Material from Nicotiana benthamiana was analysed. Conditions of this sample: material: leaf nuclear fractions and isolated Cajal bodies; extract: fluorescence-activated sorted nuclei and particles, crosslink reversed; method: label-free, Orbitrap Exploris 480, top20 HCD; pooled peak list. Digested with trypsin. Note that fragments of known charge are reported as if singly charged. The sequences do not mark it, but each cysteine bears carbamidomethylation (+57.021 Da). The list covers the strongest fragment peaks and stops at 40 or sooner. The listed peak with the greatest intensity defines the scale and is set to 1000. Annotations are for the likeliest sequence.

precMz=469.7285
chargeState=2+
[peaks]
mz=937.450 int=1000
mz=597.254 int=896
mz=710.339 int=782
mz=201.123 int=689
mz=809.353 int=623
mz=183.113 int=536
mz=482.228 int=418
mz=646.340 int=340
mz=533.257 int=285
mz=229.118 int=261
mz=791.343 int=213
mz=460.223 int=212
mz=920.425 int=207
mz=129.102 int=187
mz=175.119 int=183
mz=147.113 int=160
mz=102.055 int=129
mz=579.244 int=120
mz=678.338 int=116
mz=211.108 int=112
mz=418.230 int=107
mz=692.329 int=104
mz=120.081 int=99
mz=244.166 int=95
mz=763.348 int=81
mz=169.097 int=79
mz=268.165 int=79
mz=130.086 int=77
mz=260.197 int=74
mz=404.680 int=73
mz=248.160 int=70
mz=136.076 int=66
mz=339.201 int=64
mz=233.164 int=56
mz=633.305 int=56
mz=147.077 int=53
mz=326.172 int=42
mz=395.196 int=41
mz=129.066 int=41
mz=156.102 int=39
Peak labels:
* 102.055 = a1
* 129.102 = y1-H2O
* 130.086 = y1-NH3
* 147.113 = y1
* 201.123 = a2
* 211.108 = b2-H2O
* 229.118 = b2
* 248.160 = y2
* 395.196 = y3
* 418.230 = y4-CH4SO
* 482.228 = y4
* 533.257 = y5-CH4SO
* 579.244 = y5-H2O
* 597.254 = y5
* 646.340 = y6-CH4SO
* 692.329 = y6-H2O
* 710.339 = y6
Plausible peptides:
1) EVLDSM[Oxidation]TK | secure, 99%
Theoretical neutral mass: 937.4426 Da; Mass error: -0.2 ppm